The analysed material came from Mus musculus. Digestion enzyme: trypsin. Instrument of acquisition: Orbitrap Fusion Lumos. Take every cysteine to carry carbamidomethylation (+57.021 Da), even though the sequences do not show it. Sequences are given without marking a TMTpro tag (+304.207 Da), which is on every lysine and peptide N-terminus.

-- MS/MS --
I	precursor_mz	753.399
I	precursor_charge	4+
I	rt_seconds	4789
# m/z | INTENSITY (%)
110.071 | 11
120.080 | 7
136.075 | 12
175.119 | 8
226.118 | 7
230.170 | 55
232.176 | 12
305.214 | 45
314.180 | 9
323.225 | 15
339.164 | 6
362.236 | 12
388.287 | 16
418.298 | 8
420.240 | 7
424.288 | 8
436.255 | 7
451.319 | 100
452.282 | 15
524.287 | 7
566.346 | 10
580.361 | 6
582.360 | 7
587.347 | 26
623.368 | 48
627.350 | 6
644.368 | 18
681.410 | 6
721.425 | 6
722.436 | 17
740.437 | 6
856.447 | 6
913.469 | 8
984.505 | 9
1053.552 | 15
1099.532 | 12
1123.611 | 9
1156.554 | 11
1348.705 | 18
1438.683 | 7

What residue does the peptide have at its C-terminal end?
That is lysine (K).

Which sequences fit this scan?
GPQGPN[Deamidated]GADGPQGPPGSIGSVGVVGDK - probable

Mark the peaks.
y1 451.319, y2 566.346, y3 623.368, y4 722.436, b1 362.236, b3 587.347, b4 644.368, b6 856.447, b7 913.469, b8 984.505, b9 1099.532, b10 1156.554, b13 1438.683, internal PQ 226.118, internal PPGS 339.164, cleaved tag 305.214

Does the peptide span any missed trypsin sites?
Count: 0.